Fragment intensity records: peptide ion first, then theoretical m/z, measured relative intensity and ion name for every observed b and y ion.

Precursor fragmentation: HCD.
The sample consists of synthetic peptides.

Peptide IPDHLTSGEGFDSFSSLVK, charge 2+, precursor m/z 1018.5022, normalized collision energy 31
147.113 42 y1+
211.144 14 b2+
246.181 38 y2+
359.265 15 y3+
446.297 24 y4+
463.230 85 b4+
533.329 30 y5+
576.314 49 b5+
635.291 19 b12++
677.362 18 b6+
678.807 9 b13++
680.398 10 y6+
767.430 35 y7+
855.920 35 y16++
882.457 10 y8+
913.434 9 y17++
950.458 29 b9+
961.960 55 y18++
1086.547 35 y10+
1154.548 11 b11+
1215.589 9 y11+
1269.575 16 b12+
1272.611 35 y12+
1356.607 19 b13+
1359.643 44 y13+
1460.690 100 y14+
1503.675 13 b14+
1573.774 27 y15+
1590.707 8 b15+
1677.739 10 b16+
1790.823 11 b17+
1825.860 11 y17+

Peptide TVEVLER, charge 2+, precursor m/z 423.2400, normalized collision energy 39
175.119 83 y1+
201.123 54 b2+
304.162 13 y2+
330.166 2 b3+
417.246 22 y3+
516.314 45 y4+
645.357 100 y5+
744.425 8 y6+

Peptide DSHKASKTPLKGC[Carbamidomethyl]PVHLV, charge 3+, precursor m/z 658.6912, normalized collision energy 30
118.086 4 y1+
231.170 28 y2+
340.125 30 b3+
368.229 50 y3+
377.696 12 b7++
428.220 24 b8++
455.252 14 y8++
468.220 28 b4+
476.746 10 b9++
533.288 22 b10++
539.257 20 b5+
560.321 36 y10++
564.350 14 y5+
597.336 36 b11++
610.845 10 y11++
625.846 8 b12++
705.862 18 b13++
718.408 10 y13++
753.927 34 y14++
781.403 40 y7+
803.922 100 b15++
817.974 42 y15++
855.432 20 b8+
872.452 38 b16++
886.504 10 y16++
909.497 18 y8+
1065.569 8 b10+
1119.634 14 y10+

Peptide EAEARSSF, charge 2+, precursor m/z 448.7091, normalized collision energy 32
166.086 73 y1+
201.087 15 b2+
253.118 11 y2+
340.150 2 y3+
496.251 41 y4+
567.289 99 y5+
696.331 100 y6+
731.332 4 b7+
767.368 18 y7+

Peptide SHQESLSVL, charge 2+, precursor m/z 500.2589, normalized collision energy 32
132.102 100 y1+
225.098 49 b2+
231.170 40 y2+
285.119 5 b5++
341.661 2 b6++
353.157 49 b3+
385.177 16 b7++
482.199 63 b4+
569.231 72 b5+
682.315 47 b6+
769.348 81 b7+
868.416 12 b8+

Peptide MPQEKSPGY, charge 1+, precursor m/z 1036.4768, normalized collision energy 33
229.101 9 b2+
336.155 26 y3+
357.159 34 b3+
423.187 10 y4+
486.202 57 b4+
551.282 17 y5+
614.297 48 b5+
701.329 100 b6+
798.381 7 b7+
905.436 10 y8+

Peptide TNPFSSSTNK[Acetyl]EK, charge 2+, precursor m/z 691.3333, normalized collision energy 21
216.098 11 b2+
313.151 1 b3+
460.219 2 b4+
547.251 2 b5+
560.304 1 y4+
583.788 100 y10++
640.810 2 y11++
661.352 2 y5+
748.384 3 y6+
835.416 6 y7+
922.448 10 y8+
1069.516 2 y9+
1166.569 16 y10+

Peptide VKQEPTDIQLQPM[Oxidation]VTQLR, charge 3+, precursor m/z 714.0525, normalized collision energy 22
228.171 2 b2+
430.737 69 y7++
456.245 2 b8++
485.272 10 b4+
494.766 6 y8++
517.309 6 y4+
520.275 20 b9++
551.308 4 y9++
576.817 22 b10++
615.337 4 y10++
616.378 4 y5+
640.846 57 b11++
763.413 4 y6+
798.399 6 b7+
828.443 6 y14++
860.466 100 y7+
911.483 10 b8+
988.524 10 y8+
1039.542 14 b9+
1101.609 4 y9+
1152.626 8 b10+
1280.684 18 b11+

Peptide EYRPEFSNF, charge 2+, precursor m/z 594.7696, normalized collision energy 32
166.086 100 y1+
280.129 25 y2+
449.214 36 b3+
546.267 8 b4+
675.310 61 b5+
822.378 42 b6+
896.426 8 y7+
909.410 56 b7+
1023.453 78 b8+

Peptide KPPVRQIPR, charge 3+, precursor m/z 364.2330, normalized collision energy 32
175.119 8 y1+
226.155 3 b2+
272.172 6 y2+
323.208 1 b3+
335.211 2 y5++
384.746 2 y6++
385.256 2 y3+
433.272 59 y7++
481.798 100 y8++
513.314 5 y4+

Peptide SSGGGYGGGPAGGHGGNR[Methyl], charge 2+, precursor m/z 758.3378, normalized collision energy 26
189.135 5 y1+
346.136 5 b5+
360.199 4 y3+
417.220 37 y4+
447.220 4 y10++
475.731 4 y11++
504.242 32 y12++
509.199 17 b6+
554.279 22 y5+
585.774 46 y13++
611.301 21 y6+
614.284 31 y14++
623.242 5 b8+
642.795 29 y15++
668.322 53 y7+
671.306 91 y16++
680.263 15 b9+
714.822 15 y17++
836.412 72 y9+
848.353 17 b11+
893.434 35 y10+
950.455 49 y11+
962.396 4 b13+
1007.477 100 y12+
1099.455 35 b14+
1170.540 7 y13+
1327.541 5 b17+

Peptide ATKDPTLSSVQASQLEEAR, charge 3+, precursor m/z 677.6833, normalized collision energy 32
173.092 7 b2+
175.119 18 y1+
246.156 27 y2+
257.137 2 b5++
301.187 4 b3+
364.203 11 b7++
375.199 21 y3+
407.719 4 b8++
416.214 20 b4+
451.235 3 b9++
504.241 43 y4+
564.798 3 b11++
565.794 3 y10++
600.317 5 b12++
614.314 17 b6+
617.325 54 y5+
727.398 23 b7+
745.384 28 y6+
814.430 13 b8+
832.416 93 y7+
901.463 22 b9+
903.453 100 y8+
1000.531 12 b10+
1031.512 67 y9+
1128.589 4 b11+
1130.580 7 y10+
1217.612 4 y11+
1304.644 2 y12+

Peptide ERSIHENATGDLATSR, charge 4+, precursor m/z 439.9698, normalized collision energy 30
175.119 11 y1+
182.103 3 y3++
262.151 12 y2+
312.167 4 b5++
363.199 61 y3+
373.183 4 b3+
376.688 6 b6++
433.709 30 b7++
434.236 42 y4+
469.228 32 b8++
486.267 7 b4+
519.752 10 b9++
547.320 4 y5+
548.263 8 b10++
605.776 100 b11++
623.326 12 b5+
662.318 6 b12++
752.369 7 b6+
866.411 3 b7+
1210.545 4 b11+